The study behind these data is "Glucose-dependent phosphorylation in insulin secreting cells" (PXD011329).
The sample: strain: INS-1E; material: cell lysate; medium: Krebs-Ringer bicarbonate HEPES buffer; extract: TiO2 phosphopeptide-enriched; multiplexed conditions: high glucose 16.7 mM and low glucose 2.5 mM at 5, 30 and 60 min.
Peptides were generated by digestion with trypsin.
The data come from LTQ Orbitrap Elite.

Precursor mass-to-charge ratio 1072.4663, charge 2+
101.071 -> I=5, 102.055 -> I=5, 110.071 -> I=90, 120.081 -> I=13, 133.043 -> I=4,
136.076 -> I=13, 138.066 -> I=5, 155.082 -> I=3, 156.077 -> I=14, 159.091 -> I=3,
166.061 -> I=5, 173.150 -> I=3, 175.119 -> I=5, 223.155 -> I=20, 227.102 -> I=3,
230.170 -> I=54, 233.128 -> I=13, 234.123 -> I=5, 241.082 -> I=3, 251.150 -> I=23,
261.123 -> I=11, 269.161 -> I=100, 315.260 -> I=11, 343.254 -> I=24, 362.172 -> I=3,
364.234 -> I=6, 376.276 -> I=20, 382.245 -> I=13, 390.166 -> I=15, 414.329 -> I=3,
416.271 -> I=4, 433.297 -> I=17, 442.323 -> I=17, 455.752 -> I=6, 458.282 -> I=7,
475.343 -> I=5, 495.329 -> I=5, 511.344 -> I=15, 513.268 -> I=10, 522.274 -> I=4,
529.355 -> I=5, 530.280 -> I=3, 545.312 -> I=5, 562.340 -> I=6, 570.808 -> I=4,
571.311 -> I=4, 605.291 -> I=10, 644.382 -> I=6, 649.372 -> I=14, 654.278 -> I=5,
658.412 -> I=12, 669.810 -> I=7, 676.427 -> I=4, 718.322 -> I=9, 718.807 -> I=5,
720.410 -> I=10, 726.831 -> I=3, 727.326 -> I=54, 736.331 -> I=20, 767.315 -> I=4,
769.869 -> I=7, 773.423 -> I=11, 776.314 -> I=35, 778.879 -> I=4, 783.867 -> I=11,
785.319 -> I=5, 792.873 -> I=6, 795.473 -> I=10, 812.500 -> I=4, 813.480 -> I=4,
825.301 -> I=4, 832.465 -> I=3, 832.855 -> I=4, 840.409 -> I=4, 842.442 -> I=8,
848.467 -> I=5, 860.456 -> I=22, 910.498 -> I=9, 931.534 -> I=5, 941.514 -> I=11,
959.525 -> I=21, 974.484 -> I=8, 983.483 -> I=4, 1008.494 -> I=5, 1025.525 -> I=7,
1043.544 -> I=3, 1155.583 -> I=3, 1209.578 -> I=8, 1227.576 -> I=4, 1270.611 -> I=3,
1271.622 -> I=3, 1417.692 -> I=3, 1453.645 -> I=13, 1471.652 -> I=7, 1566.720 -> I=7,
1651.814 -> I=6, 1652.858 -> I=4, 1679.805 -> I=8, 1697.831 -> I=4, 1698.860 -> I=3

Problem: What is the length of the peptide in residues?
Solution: Its length is 15 residues.

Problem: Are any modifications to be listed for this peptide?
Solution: Yes, a TMT 6/10/11-plex tag on the N-terminus, phosphorylation on S3 and phosphorylation on S8.

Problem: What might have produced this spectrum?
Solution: (tmt)-LVS(ph)FHDDS(ph)DEDLLHI (confidence 99%)

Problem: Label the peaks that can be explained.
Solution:
269.161  y_2 +HI
382.245  y_3 +L
495.329  y_4 +L
343.254  b_1 +(tmt)-L
442.323  b_2 +V
825.301  b_11++
251.150  y_2-H2O
364.234  y_3-H2O
511.344  b_3-H3PO4
658.412  b_4-H3PO4
795.473  b_5-H3PO4
910.498  b_6-H3PO4
1025.525  b_7-H3PO4
513.268  b_7-H3PO4++
654.278  b_9-H3PO4++
718.807  b_10-H3PO4++
776.314  b_11-H3PO4++
832.855  b_12-H3PO4++
315.260  a_1
414.329  a_2
102.055  immonium E
110.071  immonium H
120.081  immonium F
230.170  tag ion